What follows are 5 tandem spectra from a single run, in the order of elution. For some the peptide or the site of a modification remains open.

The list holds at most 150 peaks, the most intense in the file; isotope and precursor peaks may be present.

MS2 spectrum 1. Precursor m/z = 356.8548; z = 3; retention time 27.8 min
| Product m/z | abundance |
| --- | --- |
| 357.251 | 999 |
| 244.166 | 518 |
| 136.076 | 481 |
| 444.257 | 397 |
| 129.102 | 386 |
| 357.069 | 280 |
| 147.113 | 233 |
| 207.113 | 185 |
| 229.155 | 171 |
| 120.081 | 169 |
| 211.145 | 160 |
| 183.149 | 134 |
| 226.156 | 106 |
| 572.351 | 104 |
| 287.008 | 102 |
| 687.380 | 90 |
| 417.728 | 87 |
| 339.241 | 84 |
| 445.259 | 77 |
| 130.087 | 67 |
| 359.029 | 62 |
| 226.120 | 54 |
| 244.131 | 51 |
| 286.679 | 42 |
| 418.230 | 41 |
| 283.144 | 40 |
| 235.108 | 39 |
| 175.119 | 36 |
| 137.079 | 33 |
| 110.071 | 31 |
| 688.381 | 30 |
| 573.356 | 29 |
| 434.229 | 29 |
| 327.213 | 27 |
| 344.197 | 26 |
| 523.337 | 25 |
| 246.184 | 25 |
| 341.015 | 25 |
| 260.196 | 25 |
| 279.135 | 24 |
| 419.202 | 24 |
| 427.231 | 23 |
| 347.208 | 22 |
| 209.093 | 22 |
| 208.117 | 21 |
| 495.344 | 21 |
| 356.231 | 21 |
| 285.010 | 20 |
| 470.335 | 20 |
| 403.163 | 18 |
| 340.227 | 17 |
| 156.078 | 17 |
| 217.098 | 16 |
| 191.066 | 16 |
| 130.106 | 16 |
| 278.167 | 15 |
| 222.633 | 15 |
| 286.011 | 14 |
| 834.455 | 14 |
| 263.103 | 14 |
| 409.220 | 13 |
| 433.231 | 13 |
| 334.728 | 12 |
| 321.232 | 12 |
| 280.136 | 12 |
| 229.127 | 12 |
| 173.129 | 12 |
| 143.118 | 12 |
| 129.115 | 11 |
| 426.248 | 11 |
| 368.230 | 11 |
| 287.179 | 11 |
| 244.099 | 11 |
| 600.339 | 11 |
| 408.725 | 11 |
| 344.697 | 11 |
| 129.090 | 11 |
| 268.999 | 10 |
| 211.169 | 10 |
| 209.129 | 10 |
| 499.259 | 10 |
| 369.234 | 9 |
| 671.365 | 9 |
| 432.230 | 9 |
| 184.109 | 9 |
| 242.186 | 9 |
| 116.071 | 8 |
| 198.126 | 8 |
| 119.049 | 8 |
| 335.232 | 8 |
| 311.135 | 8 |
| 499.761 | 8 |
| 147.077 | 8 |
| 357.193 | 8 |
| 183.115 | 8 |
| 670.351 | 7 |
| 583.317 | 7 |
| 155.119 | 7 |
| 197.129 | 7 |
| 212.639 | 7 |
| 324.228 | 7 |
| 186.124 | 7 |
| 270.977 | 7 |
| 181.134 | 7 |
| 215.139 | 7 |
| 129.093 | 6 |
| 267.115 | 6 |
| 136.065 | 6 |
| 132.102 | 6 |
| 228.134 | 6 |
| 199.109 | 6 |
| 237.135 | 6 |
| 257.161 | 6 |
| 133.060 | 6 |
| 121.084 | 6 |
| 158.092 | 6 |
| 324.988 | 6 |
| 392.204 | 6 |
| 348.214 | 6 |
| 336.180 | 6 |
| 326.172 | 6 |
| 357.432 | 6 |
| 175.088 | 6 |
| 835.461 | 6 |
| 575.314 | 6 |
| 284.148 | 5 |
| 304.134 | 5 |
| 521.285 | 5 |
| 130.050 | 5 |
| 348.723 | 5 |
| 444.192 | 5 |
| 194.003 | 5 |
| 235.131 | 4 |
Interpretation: AYFDKPTAR (near certain)
Annotation:
136.08 immonium Y
444.26 y4
207.11 a2
120.08 immonium F
572.35 y5
687.38 y6
417.73 y7^2
445.26 y4 isotope
286.68 y5^2
418.23 y7^2 isotope
235.11 b2
175.12 y1
137.08 immonium Y isotope
688.38 y6 isotope
573.36 y5 isotope
344.20 y6^2
427.23 y4-NH3
347.21 y3
208.12 a2 isotope
217.10 b2-H2O
278.17 y5-NH3^2
222.63 y4^2
834.46 y7
409.22 y7-NH3^2
229.13 y2-NH3
129.12 immonium R
426.25 y4-H2O
287.18 y5^2 isotope
408.73 y7-H2O^2
344.70 y6^2 isotope
499.26 y8^2
499.76 y8^2 isotope
670.35 y6-NH3
121.08 immonium F isotope
158.09 y1-NH3
348.21 y3 isotope
835.46 y7 isotope

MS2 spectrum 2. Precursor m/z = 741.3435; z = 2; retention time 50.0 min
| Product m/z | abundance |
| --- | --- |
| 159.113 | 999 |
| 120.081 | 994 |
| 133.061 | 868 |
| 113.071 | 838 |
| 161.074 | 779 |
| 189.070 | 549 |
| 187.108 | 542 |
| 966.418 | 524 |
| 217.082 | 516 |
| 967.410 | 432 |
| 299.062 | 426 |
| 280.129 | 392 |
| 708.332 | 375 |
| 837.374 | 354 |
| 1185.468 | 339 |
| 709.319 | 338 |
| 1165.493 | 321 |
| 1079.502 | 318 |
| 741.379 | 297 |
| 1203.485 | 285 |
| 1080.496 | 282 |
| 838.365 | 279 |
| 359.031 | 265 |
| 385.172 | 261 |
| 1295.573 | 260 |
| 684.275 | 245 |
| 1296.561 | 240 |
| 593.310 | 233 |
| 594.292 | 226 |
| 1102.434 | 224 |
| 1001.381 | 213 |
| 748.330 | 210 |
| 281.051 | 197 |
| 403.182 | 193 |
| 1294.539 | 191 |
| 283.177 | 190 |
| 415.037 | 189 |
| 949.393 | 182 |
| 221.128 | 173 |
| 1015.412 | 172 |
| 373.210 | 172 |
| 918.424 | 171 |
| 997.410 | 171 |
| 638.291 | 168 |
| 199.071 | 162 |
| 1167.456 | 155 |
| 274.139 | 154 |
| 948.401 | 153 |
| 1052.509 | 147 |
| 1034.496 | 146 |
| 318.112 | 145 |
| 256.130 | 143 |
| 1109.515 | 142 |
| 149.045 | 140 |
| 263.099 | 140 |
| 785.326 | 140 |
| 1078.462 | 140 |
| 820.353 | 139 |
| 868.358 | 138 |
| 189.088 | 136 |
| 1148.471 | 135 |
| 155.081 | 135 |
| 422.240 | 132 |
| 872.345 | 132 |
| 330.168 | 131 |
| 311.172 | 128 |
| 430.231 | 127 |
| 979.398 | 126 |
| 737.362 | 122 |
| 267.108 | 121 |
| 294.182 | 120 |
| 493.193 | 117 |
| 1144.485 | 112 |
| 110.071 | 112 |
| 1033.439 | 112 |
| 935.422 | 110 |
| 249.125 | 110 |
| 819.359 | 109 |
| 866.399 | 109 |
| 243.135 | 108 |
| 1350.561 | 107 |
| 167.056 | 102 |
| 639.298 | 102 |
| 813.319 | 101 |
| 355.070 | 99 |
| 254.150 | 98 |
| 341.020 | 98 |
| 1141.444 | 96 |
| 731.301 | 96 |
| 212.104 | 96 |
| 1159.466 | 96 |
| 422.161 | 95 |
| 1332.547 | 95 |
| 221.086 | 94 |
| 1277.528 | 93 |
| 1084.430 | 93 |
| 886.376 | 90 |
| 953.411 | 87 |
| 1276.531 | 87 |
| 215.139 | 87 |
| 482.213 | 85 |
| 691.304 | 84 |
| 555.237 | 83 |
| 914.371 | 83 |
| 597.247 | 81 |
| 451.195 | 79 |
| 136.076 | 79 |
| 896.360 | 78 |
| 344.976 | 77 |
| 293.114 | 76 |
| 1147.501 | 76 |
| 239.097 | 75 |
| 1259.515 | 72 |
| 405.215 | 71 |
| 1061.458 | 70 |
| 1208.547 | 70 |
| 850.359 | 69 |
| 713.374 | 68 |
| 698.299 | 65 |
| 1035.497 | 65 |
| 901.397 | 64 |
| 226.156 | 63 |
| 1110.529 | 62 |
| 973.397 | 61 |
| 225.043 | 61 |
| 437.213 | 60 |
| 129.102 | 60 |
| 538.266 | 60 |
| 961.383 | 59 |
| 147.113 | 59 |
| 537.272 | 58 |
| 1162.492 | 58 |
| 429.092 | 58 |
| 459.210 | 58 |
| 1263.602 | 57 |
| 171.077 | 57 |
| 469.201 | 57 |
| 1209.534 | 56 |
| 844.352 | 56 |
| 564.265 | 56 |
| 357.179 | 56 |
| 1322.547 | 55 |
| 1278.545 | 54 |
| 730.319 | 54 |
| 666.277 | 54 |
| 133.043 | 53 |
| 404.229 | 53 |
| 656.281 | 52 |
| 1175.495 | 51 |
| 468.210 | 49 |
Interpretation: SVSEIEENGN[Deamidated]QFK (toss-up); alternatively SVSEIEEN[Deamidated]GNQFK (toss-up)
Protein match: Fatty acid binding protein 1-B.1 (fabp1b.1, Q4VBT1)
Annotation for the leading candidate:
159.11 a2
120.08 immonium F
187.11 b2
966.42 y8
708.33 y6
837.37 y7
1079.50 y9
1080.50 y9 isotope
385.17 b4-H2O
1295.57 y11
594.29 y5
403.18 b4
949.39 y8-NH3
274.14 b3
948.40 y8-H2O
256.13 b3-H2O
820.35 y7-NH3
422.24 y3
330.17 int SEI
294.18 y2
819.36 y7-H2O
691.30 y6-NH3
405.22 y3-NH3
1208.55 y10
129.10 y1-H2O
147.11 y1
537.27 y4
459.21 int SEIE
404.23 y3-H2O

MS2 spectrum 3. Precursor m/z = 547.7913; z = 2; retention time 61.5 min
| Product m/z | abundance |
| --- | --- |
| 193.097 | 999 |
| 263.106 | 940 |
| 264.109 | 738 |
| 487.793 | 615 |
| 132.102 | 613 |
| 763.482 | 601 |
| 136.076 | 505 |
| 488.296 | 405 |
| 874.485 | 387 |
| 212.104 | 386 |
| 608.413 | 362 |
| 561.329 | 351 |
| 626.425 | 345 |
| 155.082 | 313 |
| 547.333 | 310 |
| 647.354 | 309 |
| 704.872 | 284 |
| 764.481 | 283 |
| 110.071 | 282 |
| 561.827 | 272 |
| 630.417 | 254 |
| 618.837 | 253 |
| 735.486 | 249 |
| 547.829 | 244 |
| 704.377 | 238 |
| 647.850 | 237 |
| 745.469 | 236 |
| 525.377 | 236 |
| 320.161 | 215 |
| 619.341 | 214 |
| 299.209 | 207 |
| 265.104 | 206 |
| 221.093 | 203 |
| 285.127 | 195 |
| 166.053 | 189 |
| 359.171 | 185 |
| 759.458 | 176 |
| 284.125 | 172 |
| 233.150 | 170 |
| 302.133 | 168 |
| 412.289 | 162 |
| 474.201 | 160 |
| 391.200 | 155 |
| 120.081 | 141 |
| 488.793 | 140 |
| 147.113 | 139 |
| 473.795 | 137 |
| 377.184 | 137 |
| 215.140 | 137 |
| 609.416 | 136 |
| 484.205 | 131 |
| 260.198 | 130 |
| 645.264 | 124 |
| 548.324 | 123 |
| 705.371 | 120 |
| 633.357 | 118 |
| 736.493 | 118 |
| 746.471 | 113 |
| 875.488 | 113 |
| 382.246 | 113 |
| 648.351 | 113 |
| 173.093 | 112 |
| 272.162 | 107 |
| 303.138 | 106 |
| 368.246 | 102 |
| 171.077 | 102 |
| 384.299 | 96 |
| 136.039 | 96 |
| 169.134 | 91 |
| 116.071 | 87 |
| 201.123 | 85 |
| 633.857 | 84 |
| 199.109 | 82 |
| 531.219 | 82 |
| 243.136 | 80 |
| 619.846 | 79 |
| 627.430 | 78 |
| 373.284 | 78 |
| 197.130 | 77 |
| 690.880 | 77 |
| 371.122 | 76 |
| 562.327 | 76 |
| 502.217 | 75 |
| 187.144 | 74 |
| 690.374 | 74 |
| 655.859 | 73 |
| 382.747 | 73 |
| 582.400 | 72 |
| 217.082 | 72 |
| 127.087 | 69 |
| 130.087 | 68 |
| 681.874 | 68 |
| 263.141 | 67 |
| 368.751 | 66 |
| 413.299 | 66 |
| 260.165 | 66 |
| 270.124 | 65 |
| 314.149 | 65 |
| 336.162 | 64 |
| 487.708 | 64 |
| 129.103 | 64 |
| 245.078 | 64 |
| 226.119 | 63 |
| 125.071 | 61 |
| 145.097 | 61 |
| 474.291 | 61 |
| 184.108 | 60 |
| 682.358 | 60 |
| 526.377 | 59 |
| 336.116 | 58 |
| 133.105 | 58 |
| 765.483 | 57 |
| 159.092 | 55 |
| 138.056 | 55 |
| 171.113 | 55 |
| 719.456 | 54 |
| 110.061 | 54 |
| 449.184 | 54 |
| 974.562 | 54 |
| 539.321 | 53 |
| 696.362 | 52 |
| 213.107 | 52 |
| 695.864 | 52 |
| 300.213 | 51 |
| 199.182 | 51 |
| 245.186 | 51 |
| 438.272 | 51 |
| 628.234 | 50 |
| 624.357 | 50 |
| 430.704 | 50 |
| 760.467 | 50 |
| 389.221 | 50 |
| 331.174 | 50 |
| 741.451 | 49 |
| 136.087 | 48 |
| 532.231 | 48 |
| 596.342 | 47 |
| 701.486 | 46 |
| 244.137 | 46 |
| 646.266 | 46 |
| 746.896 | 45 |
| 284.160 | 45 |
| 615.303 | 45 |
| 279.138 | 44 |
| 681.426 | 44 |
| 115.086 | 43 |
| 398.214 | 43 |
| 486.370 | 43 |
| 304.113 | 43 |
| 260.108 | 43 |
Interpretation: GYDEGSIIIK (likely)
Annotation:
193.10 a2
136.08 immonium Y
874.49 y8
630.42 y6
221.09 b2
759.46 y7
147.11 y1
260.20 y2
875.49 y8 isotope
373.28 y3
130.09 y1-NH3
129.10 y1-H2O
336.12 b3
760.47 y7 isotope
741.45 y7-H2O
486.37 y4

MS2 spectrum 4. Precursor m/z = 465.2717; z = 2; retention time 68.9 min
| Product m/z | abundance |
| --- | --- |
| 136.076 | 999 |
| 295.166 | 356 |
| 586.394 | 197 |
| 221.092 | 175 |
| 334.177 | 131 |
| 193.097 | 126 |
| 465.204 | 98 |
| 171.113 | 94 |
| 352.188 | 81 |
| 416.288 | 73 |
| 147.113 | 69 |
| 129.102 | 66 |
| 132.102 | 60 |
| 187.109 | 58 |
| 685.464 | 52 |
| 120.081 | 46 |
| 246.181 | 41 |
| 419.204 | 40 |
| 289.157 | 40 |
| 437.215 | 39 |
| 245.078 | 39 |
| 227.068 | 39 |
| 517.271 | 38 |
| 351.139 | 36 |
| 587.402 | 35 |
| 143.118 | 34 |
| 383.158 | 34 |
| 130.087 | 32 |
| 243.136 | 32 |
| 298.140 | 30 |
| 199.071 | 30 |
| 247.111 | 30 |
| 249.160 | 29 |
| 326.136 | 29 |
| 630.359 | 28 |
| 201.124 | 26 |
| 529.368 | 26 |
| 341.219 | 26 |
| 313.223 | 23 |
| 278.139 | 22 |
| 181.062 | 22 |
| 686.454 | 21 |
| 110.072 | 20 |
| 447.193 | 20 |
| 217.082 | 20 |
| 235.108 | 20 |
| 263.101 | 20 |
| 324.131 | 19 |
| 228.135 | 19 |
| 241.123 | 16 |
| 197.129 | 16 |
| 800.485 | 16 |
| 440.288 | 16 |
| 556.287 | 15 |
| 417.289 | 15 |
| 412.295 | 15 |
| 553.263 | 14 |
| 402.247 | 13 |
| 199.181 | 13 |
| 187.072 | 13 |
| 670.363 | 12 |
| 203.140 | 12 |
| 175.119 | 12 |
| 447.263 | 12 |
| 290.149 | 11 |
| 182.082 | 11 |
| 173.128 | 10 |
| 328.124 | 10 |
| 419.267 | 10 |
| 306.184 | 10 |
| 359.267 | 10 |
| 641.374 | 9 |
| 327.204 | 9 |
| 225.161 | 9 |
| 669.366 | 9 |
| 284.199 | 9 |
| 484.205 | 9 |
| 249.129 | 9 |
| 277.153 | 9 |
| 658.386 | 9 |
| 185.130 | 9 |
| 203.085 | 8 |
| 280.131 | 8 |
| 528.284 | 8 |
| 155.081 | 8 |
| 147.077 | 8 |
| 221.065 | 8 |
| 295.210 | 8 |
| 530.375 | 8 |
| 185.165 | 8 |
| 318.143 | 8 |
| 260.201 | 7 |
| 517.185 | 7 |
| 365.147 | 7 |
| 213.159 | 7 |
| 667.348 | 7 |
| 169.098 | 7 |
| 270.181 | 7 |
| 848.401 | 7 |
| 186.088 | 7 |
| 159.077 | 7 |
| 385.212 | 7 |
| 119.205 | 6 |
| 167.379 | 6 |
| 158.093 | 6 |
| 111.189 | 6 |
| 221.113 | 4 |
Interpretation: EDVGLGLVK (near certain)
Protein match: Staphylococcal nuclease domain-containing protein 1 (snd1, Q7ZT42)
Annotation:
586.39 y6
416.29 y4
147.11 y1
129.10 y1-H2O
685.46 y7
246.18 y2
245.08 b2
227.07 b2-H2O
587.40 y6 isotope
383.16 b4-H2O
130.09 y1-NH3
326.14 b3-H2O
529.37 y5
217.08 a2
800.49 y8
417.29 y4 isotope
553.26 b6-H2O
359.27 y3
530.38 y5 isotope

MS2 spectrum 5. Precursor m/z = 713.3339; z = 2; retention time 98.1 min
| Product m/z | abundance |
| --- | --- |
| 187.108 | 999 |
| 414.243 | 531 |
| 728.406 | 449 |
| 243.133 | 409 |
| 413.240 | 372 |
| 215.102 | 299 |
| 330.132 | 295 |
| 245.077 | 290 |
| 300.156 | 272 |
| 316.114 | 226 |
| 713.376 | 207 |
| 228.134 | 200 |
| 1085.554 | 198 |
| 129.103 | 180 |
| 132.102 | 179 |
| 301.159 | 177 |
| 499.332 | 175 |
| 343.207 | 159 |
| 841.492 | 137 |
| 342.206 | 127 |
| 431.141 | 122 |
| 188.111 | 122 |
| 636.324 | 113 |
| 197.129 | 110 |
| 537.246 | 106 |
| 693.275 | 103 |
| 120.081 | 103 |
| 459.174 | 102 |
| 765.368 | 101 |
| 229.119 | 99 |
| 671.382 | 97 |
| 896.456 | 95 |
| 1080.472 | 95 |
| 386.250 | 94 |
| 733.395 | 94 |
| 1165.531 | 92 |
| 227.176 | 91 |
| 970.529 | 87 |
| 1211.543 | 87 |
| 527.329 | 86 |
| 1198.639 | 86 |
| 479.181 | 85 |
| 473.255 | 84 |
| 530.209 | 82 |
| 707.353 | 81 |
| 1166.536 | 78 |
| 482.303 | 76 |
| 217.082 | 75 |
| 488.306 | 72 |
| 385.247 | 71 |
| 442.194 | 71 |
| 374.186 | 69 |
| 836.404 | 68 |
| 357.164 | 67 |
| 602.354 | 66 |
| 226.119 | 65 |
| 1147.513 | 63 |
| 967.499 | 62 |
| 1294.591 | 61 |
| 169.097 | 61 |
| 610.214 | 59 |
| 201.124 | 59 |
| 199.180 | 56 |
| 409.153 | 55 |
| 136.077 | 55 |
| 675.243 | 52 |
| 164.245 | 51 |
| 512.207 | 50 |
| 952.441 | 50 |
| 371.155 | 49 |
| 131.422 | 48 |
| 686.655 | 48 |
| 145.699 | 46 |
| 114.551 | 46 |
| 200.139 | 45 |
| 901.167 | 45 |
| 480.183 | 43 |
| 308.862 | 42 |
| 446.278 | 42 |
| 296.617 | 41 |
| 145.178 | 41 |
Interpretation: DVDEAYMNKVEL (near certain)
Protein match: Keratin, type II cytoskeletal 8 (krt8, Q6NWF6)
Annotation:
187.11 a2
243.13 y2-H2O
215.10 b2
330.13 b3
316.11 int DEA
132.10 y1
342.21 y3-H2O
188.11 a2 isotope
693.28 b6
459.17 b4
896.46 y7
733.40 y6
1165.53 b10
1211.54 y10
479.18 int DEAY
473.26 int MNKV
530.21 b5
1166.54 b10 isotope
488.31 y4
374.19 int MNK
602.35 y5
1147.51 b10-H2O
967.50 y8
409.15 int YMN
136.08 immonium Y
512.21 b5-H2O
480.18 int DEAY isotope

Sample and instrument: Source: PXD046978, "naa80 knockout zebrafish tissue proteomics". Sample origin: Danio rerio. Tissue lysis in NP-40 buffer, reduction/alkylation, protein aggregation capture on magnetic beads, trypsin/LysC digestion, C18 desalting; nanoLC 50 cm C18, 195 min gradient, Orbitrap Exploris 480 DDA Top15 HCD. Conditions of this sample: material: gut; genotype: wild type. The proteins were cleaved with trypsin. How were the spectra acquired? On Orbitrap Exploris 480, using HCD.